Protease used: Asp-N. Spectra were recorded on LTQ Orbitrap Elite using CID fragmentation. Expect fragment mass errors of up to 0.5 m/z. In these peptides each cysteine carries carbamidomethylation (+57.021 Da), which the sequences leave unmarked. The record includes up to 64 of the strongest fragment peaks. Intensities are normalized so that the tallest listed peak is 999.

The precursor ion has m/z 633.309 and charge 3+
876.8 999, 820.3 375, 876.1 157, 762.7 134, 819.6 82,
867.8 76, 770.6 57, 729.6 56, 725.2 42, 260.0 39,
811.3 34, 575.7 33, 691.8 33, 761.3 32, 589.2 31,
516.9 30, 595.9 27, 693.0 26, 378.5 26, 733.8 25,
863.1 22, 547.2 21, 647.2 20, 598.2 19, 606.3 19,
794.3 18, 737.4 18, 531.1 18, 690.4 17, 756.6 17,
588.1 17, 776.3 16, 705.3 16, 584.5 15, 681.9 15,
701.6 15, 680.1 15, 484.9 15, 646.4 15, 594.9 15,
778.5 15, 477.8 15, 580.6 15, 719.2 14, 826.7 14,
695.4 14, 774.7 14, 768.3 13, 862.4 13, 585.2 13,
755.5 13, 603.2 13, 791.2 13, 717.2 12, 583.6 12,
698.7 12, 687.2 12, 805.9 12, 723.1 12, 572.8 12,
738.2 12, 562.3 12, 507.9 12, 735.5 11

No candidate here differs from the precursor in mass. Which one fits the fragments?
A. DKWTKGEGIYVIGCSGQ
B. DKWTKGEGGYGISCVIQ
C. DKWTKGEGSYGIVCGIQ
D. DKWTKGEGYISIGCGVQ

The answer is B. How many b and y ions match? 4 for A, 10 for B, 5 for C and 3 for D.

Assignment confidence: 0.99
What each peak is: y2+ = 260.0 | b14++ = 770.6 | b15++ = 820.3 | b16++ = 876.8